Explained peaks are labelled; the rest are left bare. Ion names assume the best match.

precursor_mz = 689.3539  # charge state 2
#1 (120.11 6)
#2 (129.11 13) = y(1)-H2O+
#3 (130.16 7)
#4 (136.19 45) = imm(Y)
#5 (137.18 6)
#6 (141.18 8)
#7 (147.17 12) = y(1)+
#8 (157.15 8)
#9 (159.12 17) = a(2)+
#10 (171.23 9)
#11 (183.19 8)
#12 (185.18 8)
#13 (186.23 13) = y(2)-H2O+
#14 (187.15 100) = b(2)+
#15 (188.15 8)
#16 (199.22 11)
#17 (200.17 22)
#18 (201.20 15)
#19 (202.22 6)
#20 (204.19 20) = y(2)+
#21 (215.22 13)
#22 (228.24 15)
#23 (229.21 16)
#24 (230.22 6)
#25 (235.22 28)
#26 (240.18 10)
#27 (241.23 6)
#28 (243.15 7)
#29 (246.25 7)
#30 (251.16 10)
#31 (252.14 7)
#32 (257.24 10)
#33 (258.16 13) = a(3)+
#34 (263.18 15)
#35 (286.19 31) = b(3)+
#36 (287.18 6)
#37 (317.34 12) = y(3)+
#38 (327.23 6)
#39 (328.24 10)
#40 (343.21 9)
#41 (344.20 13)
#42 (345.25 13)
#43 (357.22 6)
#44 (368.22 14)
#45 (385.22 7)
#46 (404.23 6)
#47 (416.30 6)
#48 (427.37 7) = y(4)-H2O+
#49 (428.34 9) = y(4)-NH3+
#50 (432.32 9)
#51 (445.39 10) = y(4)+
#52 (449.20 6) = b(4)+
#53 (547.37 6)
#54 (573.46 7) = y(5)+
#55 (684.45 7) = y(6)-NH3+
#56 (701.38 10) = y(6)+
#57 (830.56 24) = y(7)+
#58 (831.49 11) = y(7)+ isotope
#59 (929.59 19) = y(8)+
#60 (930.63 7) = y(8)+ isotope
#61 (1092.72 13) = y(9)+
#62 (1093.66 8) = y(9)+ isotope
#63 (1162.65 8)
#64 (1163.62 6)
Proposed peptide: GEVYVEQQQLGK
Assignment confidence: 0.99
Theoretical neutral mass: 1376.6936 Da
Precursor error: -0.3 ppm
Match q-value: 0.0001
Precursor neutral mass: 1376.693 Da
Stretches of unproven order: G1-E2

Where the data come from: The origin of the sample is Apis mellifera. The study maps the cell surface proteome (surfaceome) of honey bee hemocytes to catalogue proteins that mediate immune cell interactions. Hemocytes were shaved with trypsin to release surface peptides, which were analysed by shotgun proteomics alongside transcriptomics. Proteins were proteolysed with trypsin. Precursors were fragmented using HCD; instrument: Orbitrap Exploris 240. Low-resolution MS/MS; allow 0.5 m/z on fragment masses.